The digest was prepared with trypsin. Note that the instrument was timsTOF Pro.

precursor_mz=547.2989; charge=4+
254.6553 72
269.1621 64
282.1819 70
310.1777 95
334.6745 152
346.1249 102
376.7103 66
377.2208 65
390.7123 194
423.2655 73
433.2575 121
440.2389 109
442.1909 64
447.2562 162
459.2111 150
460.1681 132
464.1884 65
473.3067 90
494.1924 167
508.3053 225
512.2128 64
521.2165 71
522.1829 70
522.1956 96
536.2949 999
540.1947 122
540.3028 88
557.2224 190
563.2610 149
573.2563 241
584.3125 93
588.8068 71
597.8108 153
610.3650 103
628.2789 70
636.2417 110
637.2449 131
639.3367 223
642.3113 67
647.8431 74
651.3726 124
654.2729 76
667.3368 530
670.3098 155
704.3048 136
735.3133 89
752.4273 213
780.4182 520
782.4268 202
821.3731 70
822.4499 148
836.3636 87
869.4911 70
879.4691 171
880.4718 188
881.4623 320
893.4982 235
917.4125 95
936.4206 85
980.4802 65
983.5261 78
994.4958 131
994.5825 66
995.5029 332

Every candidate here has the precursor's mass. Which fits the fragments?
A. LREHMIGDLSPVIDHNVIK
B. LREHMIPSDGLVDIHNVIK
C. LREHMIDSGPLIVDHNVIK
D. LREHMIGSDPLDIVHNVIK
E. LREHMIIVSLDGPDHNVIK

LREHMIIVSLDGPDHNVIK, candidate E.

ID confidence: 0.99
Annotation:
* 390.7123 = b6^2+
* 440.2389 = y8^2+
* 447.2562 = b7^2+
* 464.1884 = int(PDHN)
* 473.3067 = y4
* 536.2949 = b4
* 540.3028 = b9^2+
* 563.2610 = int(PDHNV)
* 588.8068 = y11-H2O^2+
* 597.8108 = y11^2+
* 610.3650 = y5
* 639.3367 = a5
* 667.3368 = b5
* 752.4273 = a6
* 780.4182 = b6
* 822.4499 = y7
* 879.4691 = y8
* 880.4718 = y8 isotope
* 893.4982 = b7
* 994.4958 = y9